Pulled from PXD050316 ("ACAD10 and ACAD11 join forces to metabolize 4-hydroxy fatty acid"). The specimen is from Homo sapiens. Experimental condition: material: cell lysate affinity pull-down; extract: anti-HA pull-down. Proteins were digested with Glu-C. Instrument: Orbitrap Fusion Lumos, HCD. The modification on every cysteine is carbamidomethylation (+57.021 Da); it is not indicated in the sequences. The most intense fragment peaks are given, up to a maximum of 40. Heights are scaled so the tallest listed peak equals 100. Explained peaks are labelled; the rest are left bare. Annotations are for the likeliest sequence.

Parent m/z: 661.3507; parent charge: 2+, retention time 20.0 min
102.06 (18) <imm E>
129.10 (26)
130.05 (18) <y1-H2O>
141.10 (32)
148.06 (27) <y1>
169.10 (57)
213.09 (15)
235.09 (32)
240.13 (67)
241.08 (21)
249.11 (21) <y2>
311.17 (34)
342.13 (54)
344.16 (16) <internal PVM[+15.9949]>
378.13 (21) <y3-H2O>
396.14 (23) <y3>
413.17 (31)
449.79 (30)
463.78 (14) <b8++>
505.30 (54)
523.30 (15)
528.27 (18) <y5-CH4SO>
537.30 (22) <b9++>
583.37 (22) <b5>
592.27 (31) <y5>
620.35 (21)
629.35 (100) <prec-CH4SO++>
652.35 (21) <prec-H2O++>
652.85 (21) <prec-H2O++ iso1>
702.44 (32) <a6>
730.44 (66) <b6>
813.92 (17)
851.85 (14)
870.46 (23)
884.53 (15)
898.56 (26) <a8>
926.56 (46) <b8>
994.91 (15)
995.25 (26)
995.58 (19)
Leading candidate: RVAKQFPVM[+15.9949]TE, 0.99
Modified residues: oxidation on M9
Calculated mass: 1320.6860 Da
Share of listed intensity explained: 48%
Cleavages seen: 5 of 10
Species: Homo sapiens
Neutral mass: 1320.687 Da